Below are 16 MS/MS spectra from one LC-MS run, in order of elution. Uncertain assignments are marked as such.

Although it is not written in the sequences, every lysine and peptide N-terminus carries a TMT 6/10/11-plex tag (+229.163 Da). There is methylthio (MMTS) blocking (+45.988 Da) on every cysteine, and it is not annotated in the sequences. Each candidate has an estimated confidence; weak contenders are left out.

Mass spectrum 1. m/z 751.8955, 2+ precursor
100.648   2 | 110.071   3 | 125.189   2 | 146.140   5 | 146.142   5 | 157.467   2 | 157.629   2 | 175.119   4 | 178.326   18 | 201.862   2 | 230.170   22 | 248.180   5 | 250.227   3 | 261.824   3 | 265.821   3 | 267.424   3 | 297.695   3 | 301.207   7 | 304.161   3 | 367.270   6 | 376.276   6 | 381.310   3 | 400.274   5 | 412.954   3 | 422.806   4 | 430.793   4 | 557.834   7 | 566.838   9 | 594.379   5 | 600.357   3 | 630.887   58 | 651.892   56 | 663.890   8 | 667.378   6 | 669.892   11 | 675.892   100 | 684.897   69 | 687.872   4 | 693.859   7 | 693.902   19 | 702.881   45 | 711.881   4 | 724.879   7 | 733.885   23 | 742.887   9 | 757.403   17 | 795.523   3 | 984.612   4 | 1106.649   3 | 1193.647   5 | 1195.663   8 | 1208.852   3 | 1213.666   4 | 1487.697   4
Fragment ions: none made
Call: no peptide assigned

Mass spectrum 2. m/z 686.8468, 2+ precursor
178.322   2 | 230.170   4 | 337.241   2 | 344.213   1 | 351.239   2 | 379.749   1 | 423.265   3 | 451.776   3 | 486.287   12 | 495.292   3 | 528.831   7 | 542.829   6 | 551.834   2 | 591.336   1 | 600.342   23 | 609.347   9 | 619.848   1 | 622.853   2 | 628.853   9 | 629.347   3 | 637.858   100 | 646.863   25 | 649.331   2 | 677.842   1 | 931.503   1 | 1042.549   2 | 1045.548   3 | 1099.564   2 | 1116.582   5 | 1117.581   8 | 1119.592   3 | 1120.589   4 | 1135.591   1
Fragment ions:
230.170 cleaved tag
344.213 b1
423.265 b4^2
451.776 b5^2
486.287 b6-H3PO4^2
542.829 b7-H3PO4^2
600.342 b8-H3PO4^2
637.858 p-H3PO4^2
649.331 b8^2
677.842 p-H2O^2
931.503 y8-H3PO4
Call: NKGSGS[Phospho]LDG
Chance of being right: 95%
Modifications: phosphorylation on S6 | Cleavages seen: 4 of 8 | Protein's organism: Mus musculus

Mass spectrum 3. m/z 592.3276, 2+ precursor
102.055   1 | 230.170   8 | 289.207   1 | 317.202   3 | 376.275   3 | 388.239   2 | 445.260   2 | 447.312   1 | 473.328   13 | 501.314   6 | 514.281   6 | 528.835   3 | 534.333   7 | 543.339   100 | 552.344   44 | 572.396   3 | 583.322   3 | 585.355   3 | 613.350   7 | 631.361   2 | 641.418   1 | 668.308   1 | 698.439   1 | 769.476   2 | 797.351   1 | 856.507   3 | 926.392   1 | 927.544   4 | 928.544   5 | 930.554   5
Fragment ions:
230.170 cleaved tag
289.207 a1
317.202 b1
376.275 y1
388.239 b2
445.260 b3
473.328 y2
514.281 b4-H3PO4
543.339 p-H3PO4^2
572.396 y3
583.322 p-H2O^2
613.350 b5-H3PO4
641.418 y4-H3PO4
698.439 y5-H3PO4
769.476 y6-H3PO4
Call: SAGS[Phospho]VPK
Chance of being right: 90%
Modifications: phosphorylation on S4 | Cleavages seen: 6 of 6 | Protein's organism: Mus musculus

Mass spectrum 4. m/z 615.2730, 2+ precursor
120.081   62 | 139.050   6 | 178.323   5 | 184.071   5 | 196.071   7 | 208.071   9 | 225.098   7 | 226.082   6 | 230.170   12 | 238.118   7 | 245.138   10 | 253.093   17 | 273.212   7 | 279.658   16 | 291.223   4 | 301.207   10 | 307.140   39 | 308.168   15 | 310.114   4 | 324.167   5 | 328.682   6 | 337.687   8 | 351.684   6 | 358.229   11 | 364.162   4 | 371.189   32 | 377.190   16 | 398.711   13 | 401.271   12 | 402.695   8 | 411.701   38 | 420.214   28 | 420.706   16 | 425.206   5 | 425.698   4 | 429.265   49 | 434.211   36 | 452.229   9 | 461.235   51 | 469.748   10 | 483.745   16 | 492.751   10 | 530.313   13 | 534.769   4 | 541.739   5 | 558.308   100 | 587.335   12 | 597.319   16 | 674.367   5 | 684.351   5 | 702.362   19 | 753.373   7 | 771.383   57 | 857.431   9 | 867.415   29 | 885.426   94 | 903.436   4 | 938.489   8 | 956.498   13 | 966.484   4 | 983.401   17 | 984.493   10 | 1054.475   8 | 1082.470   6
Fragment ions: none made
Call: none found

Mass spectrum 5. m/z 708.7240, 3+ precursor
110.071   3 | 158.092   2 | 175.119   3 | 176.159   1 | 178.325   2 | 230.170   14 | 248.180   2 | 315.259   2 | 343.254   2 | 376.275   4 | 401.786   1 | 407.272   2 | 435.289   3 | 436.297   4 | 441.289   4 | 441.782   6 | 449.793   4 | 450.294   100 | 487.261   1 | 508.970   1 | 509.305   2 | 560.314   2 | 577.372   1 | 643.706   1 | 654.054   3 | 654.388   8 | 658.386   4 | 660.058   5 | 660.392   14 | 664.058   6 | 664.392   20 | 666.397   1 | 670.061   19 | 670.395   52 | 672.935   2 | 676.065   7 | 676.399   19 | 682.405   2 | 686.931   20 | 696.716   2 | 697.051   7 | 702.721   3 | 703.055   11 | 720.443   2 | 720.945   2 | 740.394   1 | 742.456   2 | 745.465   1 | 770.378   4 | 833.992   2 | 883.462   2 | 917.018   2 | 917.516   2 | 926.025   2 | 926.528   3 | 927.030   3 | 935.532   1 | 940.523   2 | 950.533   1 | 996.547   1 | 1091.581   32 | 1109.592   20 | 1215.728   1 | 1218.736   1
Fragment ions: none made
Call: none found

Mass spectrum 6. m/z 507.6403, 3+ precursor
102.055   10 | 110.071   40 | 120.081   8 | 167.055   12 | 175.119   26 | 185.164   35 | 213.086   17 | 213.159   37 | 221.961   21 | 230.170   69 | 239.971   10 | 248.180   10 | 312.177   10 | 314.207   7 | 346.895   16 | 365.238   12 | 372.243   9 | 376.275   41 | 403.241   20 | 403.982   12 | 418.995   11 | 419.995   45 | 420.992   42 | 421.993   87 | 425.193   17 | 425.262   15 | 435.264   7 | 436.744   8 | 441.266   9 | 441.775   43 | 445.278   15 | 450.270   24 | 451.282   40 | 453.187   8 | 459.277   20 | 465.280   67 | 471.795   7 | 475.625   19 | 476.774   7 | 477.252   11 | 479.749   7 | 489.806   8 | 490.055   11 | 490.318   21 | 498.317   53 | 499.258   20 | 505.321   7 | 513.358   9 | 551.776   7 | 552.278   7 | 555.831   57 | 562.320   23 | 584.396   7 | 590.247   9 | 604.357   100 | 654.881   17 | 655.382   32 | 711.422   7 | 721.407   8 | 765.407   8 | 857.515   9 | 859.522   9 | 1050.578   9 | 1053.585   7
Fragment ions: none made
Call: no peptide assigned

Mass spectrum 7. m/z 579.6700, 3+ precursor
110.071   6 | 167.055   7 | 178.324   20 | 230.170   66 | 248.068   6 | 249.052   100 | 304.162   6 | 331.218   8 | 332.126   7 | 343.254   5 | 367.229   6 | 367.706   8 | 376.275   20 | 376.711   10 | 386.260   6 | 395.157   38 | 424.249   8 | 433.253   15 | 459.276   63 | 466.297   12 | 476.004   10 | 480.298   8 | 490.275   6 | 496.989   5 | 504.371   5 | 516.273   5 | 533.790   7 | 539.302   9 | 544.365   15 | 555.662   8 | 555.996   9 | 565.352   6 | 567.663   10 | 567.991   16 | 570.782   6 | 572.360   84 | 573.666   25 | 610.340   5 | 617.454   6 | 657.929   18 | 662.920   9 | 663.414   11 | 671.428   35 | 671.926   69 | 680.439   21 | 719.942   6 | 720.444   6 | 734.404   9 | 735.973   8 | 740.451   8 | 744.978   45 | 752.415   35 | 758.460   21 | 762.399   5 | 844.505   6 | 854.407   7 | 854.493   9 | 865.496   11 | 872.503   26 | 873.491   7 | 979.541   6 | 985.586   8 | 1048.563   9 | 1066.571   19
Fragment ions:
230.170 cleaved tag
331.218 b1
376.275 y1
490.275 y6^2
533.790 y7^2
544.365 a3
572.360 b3
573.666 p-H2O^3
671.428 b4
740.451 b5-H2O
758.460 b5
979.541 y6
1048.563 y7-H2O
1066.571 y7
Call: TIQVSLCRNAK
Chance of being right: 45%

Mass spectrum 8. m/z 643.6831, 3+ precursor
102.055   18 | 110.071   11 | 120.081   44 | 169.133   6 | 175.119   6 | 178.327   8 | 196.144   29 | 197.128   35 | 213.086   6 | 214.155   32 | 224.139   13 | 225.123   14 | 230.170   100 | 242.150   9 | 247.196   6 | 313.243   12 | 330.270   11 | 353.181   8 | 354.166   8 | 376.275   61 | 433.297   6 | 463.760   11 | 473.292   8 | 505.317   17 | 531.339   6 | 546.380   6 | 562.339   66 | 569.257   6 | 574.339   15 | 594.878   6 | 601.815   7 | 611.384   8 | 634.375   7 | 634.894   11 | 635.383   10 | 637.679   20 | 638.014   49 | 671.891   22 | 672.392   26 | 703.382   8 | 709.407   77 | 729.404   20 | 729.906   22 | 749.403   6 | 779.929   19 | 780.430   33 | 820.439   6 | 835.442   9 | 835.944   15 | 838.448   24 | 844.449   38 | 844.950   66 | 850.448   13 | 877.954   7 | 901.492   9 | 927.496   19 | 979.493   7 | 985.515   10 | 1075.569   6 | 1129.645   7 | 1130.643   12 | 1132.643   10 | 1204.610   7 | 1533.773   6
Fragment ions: none made
Call: none found

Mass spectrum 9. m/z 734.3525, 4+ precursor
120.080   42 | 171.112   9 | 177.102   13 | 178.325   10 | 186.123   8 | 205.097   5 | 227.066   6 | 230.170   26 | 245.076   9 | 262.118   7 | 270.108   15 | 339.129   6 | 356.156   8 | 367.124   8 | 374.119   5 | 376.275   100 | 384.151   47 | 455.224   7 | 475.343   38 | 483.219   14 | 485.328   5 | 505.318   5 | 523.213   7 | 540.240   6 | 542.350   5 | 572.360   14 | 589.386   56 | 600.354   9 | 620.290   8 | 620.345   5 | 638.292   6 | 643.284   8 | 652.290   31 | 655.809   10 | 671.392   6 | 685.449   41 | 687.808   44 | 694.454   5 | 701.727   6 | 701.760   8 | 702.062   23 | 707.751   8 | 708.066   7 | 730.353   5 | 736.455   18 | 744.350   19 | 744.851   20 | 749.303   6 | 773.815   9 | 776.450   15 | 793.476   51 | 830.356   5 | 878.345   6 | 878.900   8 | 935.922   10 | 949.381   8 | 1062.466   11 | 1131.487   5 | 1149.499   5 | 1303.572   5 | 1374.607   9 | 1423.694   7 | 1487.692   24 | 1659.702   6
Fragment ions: none made
Call: none found

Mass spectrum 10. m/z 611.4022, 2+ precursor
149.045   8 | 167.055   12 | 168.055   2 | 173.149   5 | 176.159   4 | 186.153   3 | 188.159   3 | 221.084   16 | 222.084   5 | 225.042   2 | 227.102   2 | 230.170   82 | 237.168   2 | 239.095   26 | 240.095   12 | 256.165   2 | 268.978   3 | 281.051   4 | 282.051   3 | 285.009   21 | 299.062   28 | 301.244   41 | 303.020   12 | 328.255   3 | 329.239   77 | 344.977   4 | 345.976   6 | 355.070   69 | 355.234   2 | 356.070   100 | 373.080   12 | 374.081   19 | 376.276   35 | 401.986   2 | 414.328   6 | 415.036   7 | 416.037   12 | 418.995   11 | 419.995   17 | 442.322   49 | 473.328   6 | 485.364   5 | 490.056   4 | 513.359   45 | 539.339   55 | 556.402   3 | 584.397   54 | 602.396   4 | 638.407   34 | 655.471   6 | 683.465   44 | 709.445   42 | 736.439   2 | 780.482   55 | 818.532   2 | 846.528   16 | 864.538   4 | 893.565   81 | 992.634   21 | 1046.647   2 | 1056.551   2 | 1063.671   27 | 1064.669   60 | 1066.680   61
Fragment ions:
230.170 cleaved tag
256.165 internal LAA
301.244 a1
329.239 b1
355.234 internal LAAV
376.276 y1
414.328 a2
442.322 b2
485.364 a3
513.359 b3
539.339 y2
556.402 a4
584.397 b4
602.396 p-H2O^2
638.407 y3
655.471 a5
683.465 b5
709.445 y4
780.482 y5
818.532 a6
846.528 b6
893.565 y6
Call: VLAAVYK
Chance of being right: 90%
Modifications: only the fixed ones | Cleavages seen: 6 of 6

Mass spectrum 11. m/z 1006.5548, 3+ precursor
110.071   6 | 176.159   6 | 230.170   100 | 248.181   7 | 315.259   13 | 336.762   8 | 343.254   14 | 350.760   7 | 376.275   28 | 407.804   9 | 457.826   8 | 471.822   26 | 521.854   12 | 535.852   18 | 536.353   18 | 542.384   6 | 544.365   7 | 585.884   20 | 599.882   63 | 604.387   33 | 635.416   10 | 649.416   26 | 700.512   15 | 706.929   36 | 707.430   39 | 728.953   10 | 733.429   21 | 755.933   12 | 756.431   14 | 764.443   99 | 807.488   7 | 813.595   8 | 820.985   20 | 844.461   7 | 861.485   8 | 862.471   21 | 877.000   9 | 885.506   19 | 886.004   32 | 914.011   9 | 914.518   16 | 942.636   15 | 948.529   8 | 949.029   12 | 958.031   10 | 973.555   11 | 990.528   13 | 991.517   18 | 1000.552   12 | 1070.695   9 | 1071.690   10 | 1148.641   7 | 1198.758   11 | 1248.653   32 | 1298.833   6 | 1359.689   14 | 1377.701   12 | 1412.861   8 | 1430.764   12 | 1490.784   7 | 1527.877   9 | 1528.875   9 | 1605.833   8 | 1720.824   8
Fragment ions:
230.170 cleaved tag
350.760 b2^2
376.275 y1
471.822 b4^2
700.512 b2
813.595 b3
942.636 b4
1000.552 p-H2O^3
1071.690 b5
Call: KLLEEDIS[Phospho]IFSGSEM[Oxidation]LPVVK
Chance of being right: 15%
Competing matches: KLLEEDISIFS[Phospho]GSEM[Oxidation]LPVVK - 10%; KLLEEDISIFSGS[Phospho]EM[Oxidation]LPVVK - 10%
The peaks do not settle the modification site.

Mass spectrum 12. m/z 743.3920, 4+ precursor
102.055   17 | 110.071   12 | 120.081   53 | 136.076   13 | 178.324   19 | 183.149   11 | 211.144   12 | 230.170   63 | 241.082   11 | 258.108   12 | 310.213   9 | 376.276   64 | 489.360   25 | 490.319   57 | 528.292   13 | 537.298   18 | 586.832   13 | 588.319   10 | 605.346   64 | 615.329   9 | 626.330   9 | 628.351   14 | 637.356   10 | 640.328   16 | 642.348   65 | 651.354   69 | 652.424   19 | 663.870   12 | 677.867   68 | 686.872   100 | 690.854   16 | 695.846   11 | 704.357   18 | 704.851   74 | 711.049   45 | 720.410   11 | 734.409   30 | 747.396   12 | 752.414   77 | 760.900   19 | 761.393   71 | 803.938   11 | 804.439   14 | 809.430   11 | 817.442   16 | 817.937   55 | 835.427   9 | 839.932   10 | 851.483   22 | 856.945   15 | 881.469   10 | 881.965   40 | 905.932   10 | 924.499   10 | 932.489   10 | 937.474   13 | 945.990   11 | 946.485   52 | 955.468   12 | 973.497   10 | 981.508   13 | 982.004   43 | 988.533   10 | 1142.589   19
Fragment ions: none made
Call: no reliable match

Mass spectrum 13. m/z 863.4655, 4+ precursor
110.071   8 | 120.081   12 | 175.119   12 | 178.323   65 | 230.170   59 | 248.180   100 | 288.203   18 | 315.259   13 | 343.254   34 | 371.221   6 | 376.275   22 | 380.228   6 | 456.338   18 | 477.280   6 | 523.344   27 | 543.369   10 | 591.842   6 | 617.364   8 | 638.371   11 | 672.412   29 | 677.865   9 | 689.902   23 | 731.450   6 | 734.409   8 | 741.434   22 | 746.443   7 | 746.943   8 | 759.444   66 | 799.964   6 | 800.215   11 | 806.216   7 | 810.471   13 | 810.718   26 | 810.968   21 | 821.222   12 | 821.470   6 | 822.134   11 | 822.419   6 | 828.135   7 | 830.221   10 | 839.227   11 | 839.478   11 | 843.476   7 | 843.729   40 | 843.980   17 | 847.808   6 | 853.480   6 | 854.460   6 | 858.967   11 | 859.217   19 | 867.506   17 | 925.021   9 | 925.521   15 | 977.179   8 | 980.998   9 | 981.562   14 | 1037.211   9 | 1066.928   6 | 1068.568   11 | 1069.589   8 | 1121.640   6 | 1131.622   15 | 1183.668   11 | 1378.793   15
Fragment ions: none made
Call: no reliable match

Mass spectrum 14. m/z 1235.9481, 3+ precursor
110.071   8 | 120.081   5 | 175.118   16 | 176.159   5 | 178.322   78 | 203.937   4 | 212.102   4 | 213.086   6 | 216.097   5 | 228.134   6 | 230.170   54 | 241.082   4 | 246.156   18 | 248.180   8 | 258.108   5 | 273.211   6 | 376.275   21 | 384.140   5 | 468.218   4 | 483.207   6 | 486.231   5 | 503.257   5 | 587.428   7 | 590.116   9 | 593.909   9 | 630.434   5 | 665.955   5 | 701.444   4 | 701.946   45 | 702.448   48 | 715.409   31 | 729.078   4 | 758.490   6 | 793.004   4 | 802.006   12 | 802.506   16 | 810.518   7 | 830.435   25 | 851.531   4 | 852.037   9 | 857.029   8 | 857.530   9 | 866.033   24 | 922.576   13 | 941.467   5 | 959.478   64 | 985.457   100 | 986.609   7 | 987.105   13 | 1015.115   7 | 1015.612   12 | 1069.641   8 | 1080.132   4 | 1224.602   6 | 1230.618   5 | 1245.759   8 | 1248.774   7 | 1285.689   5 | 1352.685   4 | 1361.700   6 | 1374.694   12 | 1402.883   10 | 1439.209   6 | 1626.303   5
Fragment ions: none made
Call: unknown

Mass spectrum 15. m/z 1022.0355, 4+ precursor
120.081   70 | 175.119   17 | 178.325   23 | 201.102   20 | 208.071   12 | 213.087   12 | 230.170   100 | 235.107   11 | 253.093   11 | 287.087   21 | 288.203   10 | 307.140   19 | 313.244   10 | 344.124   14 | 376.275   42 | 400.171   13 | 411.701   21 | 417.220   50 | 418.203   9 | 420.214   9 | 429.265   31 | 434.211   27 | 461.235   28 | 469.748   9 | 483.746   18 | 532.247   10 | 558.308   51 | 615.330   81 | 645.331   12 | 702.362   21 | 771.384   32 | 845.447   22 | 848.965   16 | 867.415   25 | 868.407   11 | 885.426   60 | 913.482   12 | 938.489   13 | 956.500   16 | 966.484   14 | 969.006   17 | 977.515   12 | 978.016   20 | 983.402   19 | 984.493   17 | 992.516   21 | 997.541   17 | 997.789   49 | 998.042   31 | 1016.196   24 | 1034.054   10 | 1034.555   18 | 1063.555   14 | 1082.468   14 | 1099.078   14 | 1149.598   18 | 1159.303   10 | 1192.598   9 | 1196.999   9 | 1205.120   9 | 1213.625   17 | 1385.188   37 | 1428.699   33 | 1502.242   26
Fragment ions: none made
Call: unassigned

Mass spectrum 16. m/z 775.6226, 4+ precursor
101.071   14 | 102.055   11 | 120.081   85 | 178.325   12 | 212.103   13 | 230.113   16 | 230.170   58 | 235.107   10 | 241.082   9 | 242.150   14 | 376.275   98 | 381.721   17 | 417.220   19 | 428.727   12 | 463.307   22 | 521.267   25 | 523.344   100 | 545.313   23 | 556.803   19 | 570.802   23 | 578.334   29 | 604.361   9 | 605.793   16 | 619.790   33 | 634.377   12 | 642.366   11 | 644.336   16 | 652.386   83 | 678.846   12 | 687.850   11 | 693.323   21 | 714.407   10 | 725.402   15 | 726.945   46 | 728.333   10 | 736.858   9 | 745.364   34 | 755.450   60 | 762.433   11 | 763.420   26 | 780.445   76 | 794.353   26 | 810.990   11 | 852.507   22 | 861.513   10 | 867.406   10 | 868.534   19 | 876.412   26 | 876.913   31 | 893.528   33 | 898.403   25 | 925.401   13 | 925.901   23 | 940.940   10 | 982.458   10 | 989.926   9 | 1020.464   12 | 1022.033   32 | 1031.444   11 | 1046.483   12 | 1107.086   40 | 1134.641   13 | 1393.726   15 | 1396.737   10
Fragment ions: none made
Call: not identified

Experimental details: Sample: Mus musculus. Sample conditions: strain: C57BL/6J; material: quadriceps muscle; extract: TiO2 phosphopeptide enrichment (acetyl-lysine flow-through); sex: female; mixed groups: young, aged, aged + Corylin, pooled reference. Digestion protease: trypsin. The instrument was Orbitrap Fusion Lumos.